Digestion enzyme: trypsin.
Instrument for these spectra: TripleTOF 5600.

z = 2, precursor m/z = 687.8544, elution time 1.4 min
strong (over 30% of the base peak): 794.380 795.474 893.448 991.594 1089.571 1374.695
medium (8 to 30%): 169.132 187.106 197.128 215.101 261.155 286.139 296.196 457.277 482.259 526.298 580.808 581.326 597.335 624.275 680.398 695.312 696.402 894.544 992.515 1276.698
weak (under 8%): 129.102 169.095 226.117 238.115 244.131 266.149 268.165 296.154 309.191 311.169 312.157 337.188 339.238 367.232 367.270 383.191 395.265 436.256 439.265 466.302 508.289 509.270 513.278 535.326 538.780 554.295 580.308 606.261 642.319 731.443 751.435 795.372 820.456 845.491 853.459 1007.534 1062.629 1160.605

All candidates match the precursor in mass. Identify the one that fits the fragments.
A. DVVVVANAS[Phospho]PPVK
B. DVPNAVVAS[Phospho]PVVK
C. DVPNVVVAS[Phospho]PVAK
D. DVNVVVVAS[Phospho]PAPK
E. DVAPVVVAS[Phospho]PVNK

DVAPVVVAS[Phospho]PVNK, option E. How many b and y ions match? 3 for A, 4 for B, 4 for C, 3 for D and 17 for E.

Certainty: 0.99
Annotated peaks:
129.102  y1-H2O+
169.095  internal AP
169.132  internal PV-CO
187.106  a2+
197.128  internal PV
215.101  b2+
244.131  y2-NH3+
261.155  y2+
268.165  internal VAP
286.139  b3+
296.196  internal PVV
311.169  internal PVN
367.232  internal VAPV
383.191  b4+
395.265  internal PVVV
439.265  y4-H2O+
457.277  y4+
466.302  internal PVVVA
482.259  b5+
526.298  y5-H3PO4+
580.808  y11++
581.326  b6+
597.335  y6-H3PO4+
606.261  y5-H2O+
624.275  y5+
680.398  b7+
695.312  y6+
696.402  y7-H3PO4+
751.435  b8+
794.380  y7+
795.474  y8-H3PO4+
820.456  b9-H3PO4+
893.448  y8+
894.544  y9-H3PO4+
991.594  y10-H3PO4+
992.515  y9+
1062.629  y11-H3PO4+
1089.571  y10+
1160.605  y11+
1374.695  parent+